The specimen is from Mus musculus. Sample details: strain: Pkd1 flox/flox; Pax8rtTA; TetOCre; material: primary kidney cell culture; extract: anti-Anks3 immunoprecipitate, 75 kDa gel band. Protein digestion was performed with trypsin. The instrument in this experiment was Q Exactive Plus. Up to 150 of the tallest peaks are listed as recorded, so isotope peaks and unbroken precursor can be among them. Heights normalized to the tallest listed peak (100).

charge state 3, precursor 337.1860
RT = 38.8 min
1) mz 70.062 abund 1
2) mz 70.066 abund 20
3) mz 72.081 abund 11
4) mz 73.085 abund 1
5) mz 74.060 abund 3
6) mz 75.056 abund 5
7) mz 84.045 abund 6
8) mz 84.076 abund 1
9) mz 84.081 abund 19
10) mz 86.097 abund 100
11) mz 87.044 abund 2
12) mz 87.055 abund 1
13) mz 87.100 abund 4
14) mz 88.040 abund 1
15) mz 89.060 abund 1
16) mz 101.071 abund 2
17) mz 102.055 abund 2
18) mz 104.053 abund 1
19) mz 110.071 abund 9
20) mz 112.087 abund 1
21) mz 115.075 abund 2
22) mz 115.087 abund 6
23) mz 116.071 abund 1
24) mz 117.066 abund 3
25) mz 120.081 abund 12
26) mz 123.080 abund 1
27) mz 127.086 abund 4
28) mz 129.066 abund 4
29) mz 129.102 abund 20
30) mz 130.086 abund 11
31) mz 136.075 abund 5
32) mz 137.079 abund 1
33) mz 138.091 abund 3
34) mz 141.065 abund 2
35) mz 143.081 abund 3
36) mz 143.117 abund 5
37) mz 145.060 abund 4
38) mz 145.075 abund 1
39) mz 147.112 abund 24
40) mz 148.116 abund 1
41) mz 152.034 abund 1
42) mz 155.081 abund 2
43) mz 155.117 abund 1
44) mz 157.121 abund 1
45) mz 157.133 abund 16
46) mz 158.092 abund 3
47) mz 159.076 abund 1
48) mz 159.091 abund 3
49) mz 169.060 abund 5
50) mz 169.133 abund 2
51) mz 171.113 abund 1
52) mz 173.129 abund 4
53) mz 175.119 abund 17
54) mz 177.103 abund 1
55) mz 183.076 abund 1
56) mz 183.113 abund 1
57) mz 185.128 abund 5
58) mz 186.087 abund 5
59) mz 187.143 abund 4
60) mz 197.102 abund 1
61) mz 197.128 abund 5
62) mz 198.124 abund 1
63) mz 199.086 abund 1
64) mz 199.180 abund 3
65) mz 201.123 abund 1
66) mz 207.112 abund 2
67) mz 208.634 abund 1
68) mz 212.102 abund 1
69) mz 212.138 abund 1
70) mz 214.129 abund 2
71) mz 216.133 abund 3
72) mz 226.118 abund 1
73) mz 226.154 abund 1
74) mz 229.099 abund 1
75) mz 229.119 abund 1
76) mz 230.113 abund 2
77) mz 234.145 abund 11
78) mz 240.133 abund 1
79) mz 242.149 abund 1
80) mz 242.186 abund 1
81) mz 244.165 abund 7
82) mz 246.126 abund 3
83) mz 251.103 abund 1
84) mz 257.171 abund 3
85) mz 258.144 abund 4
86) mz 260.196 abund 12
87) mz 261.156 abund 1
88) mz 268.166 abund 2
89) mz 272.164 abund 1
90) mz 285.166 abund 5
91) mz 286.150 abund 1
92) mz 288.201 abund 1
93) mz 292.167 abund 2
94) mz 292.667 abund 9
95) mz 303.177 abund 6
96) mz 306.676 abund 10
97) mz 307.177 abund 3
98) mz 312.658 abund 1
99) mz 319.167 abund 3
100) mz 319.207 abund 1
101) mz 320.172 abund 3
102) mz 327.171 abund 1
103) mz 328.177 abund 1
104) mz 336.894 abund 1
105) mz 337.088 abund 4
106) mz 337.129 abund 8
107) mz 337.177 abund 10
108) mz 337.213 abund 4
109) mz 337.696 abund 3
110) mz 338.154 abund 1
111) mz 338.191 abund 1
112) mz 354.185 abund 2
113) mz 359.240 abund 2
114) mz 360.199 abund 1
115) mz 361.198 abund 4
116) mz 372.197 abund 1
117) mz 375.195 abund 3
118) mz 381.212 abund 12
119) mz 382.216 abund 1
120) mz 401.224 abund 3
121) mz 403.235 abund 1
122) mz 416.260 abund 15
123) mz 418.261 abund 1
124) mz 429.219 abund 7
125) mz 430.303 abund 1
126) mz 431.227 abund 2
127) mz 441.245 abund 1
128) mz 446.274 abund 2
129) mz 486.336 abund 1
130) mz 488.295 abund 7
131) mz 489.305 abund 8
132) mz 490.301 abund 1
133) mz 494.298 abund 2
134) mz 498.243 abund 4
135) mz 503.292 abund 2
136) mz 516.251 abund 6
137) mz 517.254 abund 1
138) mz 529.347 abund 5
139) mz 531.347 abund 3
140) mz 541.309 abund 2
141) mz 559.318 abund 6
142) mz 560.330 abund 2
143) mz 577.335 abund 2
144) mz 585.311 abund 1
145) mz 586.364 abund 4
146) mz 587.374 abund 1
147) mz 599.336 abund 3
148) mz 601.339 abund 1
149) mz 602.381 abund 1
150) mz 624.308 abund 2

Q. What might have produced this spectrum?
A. RGASGSIFSK
Conf.: almost certain

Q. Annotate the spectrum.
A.
ion	m/z
y1 2+	74.06
immonium K-NH3	84.08
immonium L/I	86.10
immonium L/I isotope	87.10
immonium R-NH3	112.09
immonium F	120.08
y1-H2O	129.10
y1-NH3	130.09
y1	147.11
y1 isotope	148.12
b2-NH3	197.10
b2	214.13
y2-H2O	216.13
y2	234.15
int. GSI-H2O	240.13
a3	257.17
int. GSI	258.14
b3	285.17
b4-H2O	354.19
b4	372.20
y3	381.21
y3 isotope	382.22
a5	401.22
b5	429.22
y4	494.30
b6-H2O	498.24
b6	516.25
b6 isotope	517.25

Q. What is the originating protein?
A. Serine/threonine-protein kinase MARK2 (Mark2, Q05512), residues 625 to 634.